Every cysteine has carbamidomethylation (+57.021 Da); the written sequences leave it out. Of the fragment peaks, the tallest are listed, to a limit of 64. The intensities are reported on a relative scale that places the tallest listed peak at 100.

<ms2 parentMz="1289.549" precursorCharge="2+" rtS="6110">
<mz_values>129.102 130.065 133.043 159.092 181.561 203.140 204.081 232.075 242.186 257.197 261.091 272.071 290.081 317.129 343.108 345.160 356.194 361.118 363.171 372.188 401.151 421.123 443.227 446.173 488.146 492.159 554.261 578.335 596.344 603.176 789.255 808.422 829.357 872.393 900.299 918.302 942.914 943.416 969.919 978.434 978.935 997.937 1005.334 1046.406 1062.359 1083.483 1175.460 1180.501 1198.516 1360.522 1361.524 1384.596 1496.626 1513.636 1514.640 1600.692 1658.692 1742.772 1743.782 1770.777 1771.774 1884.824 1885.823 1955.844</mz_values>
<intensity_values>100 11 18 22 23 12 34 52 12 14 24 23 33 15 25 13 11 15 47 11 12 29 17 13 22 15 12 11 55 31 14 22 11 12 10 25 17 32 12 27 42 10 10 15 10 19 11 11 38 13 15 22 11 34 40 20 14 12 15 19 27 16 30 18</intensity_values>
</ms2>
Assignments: 203.140 is y2 +AL; 363.171 is y3 +C; 978.434 is y9; 596.344 is b5; 808.422 is b7 +PD; 1083.483 is b9 +CD; 1198.516 is b10 +D; 1384.596 is b11 +W; 1513.636 is b12 +E; 1600.692 is b13 +S; 829.357 is b14++ +G; 1770.777 is b15 +L; 1884.824 is b16 +N; 942.914 is b16++; 1955.844 is b17 +A; 345.160 is y3-H2O; 578.335 is b5-H2O; 1180.501 is b10-H2O; 1496.626 is b12-NH3; 969.919 is b17-NH3++; 1742.772 is a15; 317.129 is int(NAM); 343.108 is int(ECA-H2O); 356.194 is int(GLNA); 361.118 is int(ECA); 372.188 is int(SGLN); 421.123 is int(MEC); 446.173 is int(NAME); 488.146 is int(PDCD); 492.159 is int(AMEC); 603.176 is int(PDCDD); 789.255 is int(PDCDDW); 133.043 is immonium C(cam); 159.092 is immonium W; 943.416 is b16++ M+1; 1514.640 is b12 M+1; 1743.782 is a15 M+1; 1771.774 is b15 M+1; 1885.823 is b16 M+1
Candidates, best first:
* [Gln->pyro-Glu]-QDIKKPDCDDWESGLNAMECAL (firm)
Formula: C107H164N28O40S3 | Intensity explained: 60% | Cleavages seen: 13 of 21 | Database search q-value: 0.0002 | Protein match: Ferritin heavy chain (FTH1, P02794) | Protein positions: 84-105 | Neutral mass: 2577.083 Da

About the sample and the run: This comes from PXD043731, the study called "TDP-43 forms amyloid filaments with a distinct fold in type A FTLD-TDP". The sample was sourced from Homo sapiens. The study determines cryo-EM structures of assembled TDP-43 filaments from prefrontal cortex of individuals with type A FTLD-TDP. Mass spectrometry of the sarkosyl-insoluble, pronase-treated filament fraction was used to identify post-translational modifications of assembled TDP-43. The two runs are STAGE-tip fractions of chymotryptic digests; there is no control group. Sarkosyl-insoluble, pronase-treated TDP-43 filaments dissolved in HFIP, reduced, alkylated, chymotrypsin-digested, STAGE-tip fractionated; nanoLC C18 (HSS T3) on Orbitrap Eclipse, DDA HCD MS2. Cleavage enzyme: chymotrypsin. The instrument was Orbitrap Eclipse, and the fragmentation method was HCD.